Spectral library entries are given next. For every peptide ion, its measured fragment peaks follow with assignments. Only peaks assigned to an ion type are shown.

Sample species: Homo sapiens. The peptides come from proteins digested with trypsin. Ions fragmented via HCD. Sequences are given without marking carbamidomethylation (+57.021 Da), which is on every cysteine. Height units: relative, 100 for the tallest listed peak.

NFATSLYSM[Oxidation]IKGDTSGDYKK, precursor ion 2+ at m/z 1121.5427
-----
120.081, 38 imm. F
129.102, 100 y1-H2O
130.086, 11 y1-NH3
136.076, 47 imm. Y
147.113, 13 y1
155.082, 3 int(AT-H2O)
173.092, 9 int(AT)
173.128, 7 int(SL-CO)
201.123, 8 int(SL)
234.123, 61 a2
245.092, 15 b2-NH3
257.197, 4 y2-H2O
262.118, 79 b2
275.208, 19 y2
292.165, 17 int(YK)
302.148, 4 int(FAT-H2O)
316.127, 13 b3-NH3
320.161, 3 int(FAT)
333.155, 51 b3
416.195, 3 b4-H2O
417.177, 4 b4-NH3
434.203, 10 b4
438.272, 23 y3
503.223, 13 b5-H2O
610.316, 7 y5
616.305, 11 b6-H2O
634.311, 3 b6
697.351, 8 y6
798.395, 24 y7
913.414, 3 y8
952.439, 12 y9-H2O
970.443, 29 y9
1080.526, 7 y10-H2O
1098.548, 18 y10
1211.622, 4 y11
1381.687, 14 y13-CH4SO
-----
Match confidence: 0.99

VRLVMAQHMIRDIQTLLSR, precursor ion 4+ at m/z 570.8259
-----
110.072, 47 imm. H
173.129, 11 int(LS-CO)
175.120, 22 y1
187.145, 15 int(TL-CO)
199.182, 23 int(LL-CO)
201.124, 17 int(LS)
215.139, 12 int(TL)
227.176, 9 int(LL)
239.151, 6 b2-NH3
242.150, 6 int(IQ)
262.152, 11 y2
375.237, 27 y3
468.266, 24 b8^2
468.331, 15 b4
484.265, 11 b12^3
488.321, 19 y4
494.947, 33 y12^3
533.789, 4 b9^2
551.328, 5 y9^2
564.645, 23 b14^3
566.324, 13 p-H2O^4
566.573, 55 p-NH3^4
566.821, 49 p-NH3^4+i
589.370, 38 y5
598.329, 10 b15^3
599.374, 28 b5
607.866, 43 y10^2
642.410, 11 a6
664.379, 5 y11-H2O^2
664.874, 12 y11-NH3^2
670.410, 32 b6
673.386, 100 y11^2
700.401, 10 y6-NH3
725.895, 5 b12^2
741.916, 78 y12^2
770.477, 10 a7
797.427, 5 y13-NH3^2
798.467, 65 b7
805.949, 12 y13^2
846.462, 6 b14^2
887.982, 5 b15-H2O^2
897.000, 4 b15^2
-----
Match confidence: 0.99

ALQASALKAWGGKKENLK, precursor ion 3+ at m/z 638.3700
-----
147.113, 27 y1
157.134, 100 a2
185.129, 35 b2
212.103, 60 int(ASA-H2O)
230.114, 21 int(ASA)
242.186, 9 y2-H2O
313.187, 24 b3
343.196, 9 int(ASAL)
374.240, 10 y3
629.872, 8 y11^2
630.369, 8 y11^2+i
631.378, 24 y5
686.399, 11 y12^2
765.446, 32 y14^2
800.967, 53 y15^2
856.486, 56 y8-NH3
864.994, 26 y16^2
873.513, 51 y8
1042.572, 8 y9-NH3
1059.598, 35 y9
1130.639, 51 y10
1258.739, 9 y11
-----
Match confidence: 0.99